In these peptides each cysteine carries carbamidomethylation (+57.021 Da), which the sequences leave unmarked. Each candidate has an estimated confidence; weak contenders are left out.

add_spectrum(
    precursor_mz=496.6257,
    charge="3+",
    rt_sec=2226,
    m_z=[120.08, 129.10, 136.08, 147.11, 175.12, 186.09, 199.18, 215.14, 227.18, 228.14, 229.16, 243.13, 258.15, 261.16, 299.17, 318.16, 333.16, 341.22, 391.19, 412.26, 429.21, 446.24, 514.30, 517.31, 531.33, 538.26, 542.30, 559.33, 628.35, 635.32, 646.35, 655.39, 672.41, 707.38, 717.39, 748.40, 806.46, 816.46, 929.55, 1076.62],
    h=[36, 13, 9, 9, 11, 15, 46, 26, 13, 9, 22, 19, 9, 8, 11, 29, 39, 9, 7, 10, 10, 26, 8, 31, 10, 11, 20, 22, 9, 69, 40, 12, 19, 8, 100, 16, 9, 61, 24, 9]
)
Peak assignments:
- 147.11: y1
- 129.10: y1-H2O
- 229.16: y2-NH3
- 215.14: y4-NH3++
Top hit: NCVKGLVASLISVK (low, 60%)

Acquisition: This sample is of Homo sapiens origin. Digestion of the proteins employed trypsin. Fragmentation = HCD.